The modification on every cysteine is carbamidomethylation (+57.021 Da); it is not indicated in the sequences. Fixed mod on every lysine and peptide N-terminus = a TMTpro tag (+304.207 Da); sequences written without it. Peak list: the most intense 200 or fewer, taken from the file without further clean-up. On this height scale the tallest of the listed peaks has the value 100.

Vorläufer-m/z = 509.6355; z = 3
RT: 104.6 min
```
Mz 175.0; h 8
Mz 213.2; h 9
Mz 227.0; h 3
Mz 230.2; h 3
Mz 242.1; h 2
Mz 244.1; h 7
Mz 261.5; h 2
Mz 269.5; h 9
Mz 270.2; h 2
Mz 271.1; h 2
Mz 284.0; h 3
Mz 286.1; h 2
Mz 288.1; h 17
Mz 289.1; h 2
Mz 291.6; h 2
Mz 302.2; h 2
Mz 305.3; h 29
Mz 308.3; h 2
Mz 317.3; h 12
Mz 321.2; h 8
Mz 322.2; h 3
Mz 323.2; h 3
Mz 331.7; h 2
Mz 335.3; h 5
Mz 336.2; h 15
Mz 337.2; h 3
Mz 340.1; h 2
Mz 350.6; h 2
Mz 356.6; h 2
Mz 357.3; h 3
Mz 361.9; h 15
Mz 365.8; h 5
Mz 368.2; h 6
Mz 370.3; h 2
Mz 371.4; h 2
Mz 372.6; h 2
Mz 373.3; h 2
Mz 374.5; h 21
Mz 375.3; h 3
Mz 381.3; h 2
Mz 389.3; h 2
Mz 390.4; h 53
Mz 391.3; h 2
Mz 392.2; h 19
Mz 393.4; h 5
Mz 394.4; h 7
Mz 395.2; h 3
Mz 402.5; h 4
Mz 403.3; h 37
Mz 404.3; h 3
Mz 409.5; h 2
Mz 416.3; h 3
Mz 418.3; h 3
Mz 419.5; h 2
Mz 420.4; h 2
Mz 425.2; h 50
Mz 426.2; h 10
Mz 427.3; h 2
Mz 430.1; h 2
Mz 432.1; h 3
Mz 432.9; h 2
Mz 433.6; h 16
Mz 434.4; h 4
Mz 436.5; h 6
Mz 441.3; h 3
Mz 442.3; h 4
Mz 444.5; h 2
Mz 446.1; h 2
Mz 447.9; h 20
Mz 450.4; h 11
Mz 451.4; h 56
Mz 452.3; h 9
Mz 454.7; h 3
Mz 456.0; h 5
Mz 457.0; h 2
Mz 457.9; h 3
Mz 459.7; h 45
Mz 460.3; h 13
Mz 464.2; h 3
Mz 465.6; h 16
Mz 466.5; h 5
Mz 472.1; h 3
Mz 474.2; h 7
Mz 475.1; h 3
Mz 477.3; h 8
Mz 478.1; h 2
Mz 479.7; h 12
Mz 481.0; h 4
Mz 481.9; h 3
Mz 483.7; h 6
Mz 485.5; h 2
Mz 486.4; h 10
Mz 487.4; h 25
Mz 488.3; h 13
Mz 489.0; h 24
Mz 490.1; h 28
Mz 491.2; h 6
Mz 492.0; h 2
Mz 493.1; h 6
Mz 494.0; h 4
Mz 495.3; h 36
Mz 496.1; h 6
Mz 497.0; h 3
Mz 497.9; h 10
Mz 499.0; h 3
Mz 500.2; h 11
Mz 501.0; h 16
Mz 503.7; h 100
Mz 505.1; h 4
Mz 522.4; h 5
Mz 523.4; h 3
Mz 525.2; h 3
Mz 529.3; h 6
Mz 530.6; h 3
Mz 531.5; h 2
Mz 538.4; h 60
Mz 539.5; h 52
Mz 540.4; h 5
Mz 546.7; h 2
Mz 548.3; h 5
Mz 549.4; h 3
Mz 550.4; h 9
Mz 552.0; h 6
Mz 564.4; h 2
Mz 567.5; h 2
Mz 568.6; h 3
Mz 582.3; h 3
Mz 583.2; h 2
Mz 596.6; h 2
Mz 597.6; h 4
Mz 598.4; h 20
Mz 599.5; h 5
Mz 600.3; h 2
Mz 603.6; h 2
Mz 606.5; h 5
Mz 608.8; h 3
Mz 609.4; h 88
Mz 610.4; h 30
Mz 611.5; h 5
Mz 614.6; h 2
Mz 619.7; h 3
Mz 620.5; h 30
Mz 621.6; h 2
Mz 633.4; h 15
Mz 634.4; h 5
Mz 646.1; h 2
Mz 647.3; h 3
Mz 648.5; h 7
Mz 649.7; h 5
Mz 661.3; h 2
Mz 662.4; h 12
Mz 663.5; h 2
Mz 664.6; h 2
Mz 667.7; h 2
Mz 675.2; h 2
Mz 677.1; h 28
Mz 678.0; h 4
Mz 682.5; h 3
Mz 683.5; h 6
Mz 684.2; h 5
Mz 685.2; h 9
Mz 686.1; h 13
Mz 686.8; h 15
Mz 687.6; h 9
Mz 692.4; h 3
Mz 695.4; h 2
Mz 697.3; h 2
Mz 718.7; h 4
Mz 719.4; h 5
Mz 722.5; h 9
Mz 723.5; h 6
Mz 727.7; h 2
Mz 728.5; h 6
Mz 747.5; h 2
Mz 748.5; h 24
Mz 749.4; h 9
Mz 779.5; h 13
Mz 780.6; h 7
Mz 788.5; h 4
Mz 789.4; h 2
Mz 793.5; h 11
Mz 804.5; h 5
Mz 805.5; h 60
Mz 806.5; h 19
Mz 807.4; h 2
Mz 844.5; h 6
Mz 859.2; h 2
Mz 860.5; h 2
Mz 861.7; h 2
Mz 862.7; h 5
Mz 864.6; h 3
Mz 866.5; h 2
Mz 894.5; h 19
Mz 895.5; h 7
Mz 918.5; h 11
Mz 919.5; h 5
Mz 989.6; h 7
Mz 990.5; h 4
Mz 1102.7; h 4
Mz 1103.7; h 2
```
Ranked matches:
  SLQDGLALHIR - 0.99
Elemental formula: C61[13C]7H116N18[15N]2O19
Calculated monoisotopic mass: 1525.8901 Da
Precursor error: -3.6 ppm
Explained intensity: 50%
Organism: Homo sapiens
Peak assignments:
- y1, 175.0
- y3 2+, 213.2
- y2, 288.1
- y5 2+, 305.3
- y6 2+, 361.9
- y7 2+, 390.4
- b1, 392.2
- b1 13C, 393.4
- b5 2+, 403.3
- y3, 425.2
- y3 13C, 426.2
- y8 2+, 447.9
- b6 2+, 459.7
- b7-H2O 2+, 486.4
- b7 2+, 495.3
- p-H2O 3+, 503.7
- y4, 538.4
- y5, 609.4
- y5 13C, 610.4
- b9 2+, 620.5
- b3, 633.4
- b3 13C, 634.4
- b10 2+, 677.1
- y6, 722.5
- b4, 748.5
- b4 13C, 749.4
- y7, 779.5
- y7 13C, 780.6
- b5, 805.5
- b5 13C, 806.5
- y8, 894.5
- y8 13C, 895.5
- b6, 918.5
- b6 13C, 919.5
- b7, 989.6
- b7 13C, 990.5
- b8, 1102.7
- b8 13C, 1103.7

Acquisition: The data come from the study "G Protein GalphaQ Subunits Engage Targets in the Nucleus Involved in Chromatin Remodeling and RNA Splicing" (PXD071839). The sample under study is from Homo sapiens. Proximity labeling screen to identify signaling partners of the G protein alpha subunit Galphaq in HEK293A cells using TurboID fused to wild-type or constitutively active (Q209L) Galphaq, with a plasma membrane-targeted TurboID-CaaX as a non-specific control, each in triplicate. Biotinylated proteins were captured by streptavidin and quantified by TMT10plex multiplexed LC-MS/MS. Protease: trypsin. Note that the data were acquired on Orbitrap Fusion with CID fragmentation. MS2 resolution: low (0.5 m/z tolerance).